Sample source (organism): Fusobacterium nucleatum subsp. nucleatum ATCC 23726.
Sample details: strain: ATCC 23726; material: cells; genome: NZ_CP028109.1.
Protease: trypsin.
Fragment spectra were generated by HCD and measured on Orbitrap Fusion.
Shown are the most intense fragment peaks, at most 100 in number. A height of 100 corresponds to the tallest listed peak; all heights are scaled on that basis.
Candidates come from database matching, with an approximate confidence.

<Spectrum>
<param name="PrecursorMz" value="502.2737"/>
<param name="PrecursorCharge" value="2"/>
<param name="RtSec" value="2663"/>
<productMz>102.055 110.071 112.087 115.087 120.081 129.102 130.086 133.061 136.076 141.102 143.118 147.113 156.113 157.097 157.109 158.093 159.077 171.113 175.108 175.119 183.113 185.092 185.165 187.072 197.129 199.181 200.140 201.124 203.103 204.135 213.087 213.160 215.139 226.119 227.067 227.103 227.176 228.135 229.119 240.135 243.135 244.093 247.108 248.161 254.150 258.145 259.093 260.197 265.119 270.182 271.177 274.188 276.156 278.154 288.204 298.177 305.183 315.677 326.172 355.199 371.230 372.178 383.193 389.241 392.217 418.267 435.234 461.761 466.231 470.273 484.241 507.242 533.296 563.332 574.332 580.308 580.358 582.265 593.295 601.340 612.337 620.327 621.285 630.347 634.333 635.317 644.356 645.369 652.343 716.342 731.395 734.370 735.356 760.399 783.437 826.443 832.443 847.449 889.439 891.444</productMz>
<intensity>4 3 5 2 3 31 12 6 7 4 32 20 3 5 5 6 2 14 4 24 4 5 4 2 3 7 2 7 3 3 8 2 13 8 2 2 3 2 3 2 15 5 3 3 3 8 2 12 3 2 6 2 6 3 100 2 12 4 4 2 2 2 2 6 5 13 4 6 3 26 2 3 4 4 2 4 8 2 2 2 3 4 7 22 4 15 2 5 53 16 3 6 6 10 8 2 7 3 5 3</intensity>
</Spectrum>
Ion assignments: 147.113: y1 +K; 204.135: y2 +G; 305.183: y3 +T; 392.217: y4 +S; 507.242: y5 +D; 621.285: y6 +N; 734.370: y7 +L; 847.449: y8 +L; 157.097: b2 +GV; 270.182: b3 +L; 612.337: b6 +LND; 130.086: y1-NH3; 129.102: a2
Suggested sequence: GVLLNDSTGK 0.90
Calculated monoisotopic mass: 1002.5346 Da; Backbone bonds with an ion: 8 of 9; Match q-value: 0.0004; Species: Fusobacterium nucleatum; Observed mass: 1002.533 Da; Residues whose order the peaks leave open: G1-V2